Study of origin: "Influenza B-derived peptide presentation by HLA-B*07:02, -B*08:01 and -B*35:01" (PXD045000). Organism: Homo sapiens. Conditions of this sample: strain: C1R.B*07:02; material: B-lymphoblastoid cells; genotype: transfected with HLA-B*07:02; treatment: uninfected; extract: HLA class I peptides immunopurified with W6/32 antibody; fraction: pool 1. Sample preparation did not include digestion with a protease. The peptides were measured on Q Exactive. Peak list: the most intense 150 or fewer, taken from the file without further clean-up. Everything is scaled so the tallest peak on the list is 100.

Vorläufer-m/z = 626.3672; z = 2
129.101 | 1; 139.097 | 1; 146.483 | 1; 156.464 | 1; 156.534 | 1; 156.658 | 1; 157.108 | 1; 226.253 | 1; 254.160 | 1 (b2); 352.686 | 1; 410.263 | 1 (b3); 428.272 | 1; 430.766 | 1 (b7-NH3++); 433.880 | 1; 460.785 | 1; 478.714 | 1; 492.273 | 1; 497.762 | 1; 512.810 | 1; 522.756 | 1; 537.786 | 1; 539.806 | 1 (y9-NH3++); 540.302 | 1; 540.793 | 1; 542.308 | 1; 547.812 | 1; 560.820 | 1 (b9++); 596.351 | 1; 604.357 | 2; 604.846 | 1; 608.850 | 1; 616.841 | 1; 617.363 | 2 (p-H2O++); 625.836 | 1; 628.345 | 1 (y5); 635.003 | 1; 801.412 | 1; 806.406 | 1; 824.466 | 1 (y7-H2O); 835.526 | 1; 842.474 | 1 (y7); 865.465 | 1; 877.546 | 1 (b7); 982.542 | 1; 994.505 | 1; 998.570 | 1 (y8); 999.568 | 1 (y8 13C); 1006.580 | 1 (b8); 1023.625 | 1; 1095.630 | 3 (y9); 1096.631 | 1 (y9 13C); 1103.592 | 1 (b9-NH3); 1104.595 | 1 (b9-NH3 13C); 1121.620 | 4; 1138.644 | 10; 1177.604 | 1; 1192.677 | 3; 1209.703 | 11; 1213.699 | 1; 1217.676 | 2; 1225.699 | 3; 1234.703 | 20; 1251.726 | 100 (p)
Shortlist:
  RPRTIPRENI (60%)
Measured neutral mass: 1250.720 Da